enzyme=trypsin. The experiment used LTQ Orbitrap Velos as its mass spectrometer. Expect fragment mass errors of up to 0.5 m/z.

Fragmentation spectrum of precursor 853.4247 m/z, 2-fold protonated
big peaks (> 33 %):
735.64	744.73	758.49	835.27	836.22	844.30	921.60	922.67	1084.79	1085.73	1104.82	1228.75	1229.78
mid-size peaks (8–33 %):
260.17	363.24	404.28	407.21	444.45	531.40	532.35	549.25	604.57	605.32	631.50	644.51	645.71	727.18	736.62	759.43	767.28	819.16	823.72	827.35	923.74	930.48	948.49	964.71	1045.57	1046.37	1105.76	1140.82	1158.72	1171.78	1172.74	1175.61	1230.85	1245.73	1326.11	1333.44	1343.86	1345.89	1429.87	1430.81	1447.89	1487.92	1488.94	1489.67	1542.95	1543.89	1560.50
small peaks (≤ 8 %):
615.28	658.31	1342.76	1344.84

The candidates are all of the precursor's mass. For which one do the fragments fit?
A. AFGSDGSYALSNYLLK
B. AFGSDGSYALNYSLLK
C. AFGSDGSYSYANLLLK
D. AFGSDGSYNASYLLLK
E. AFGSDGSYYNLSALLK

Result: E, AFGSDGSYYNLSALLK. Matching b and y ions: 12 for A, 12 for B, 12 for C, 13 for D and 18 for E.

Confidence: 0.99
Interpreted peaks: 260.17 (y2) | 363.24 (b4) | 444.45 (y4) | 531.40 (y5) | 532.35 (y5 M+1) | 605.32 (b7-NH3) | 615.28 (y11(2+)) | 644.51 (y6) | 735.64 (y14-H2O(2+)) | 744.73 (y14(2+)) | 758.49 (y7) | 759.43 (y7 M+1) | 844.30 (precursor-H2O(2+)) | 921.60 (y8) | 922.67 (y8 M+1) | 930.48 (b9-H2O) | 948.49 (b9) | 1045.57 (b10-NH3) | 1084.79 (y9) | 1171.78 (y10) | 1172.74 (y10 M+1) | 1175.61 (b11) | 1228.75 (y11) | 1229.78 (y11 M+1) | 1343.86 (y12) | 1344.84 (y12 M+1) | 1430.81 (y13) | 1487.92 (y14)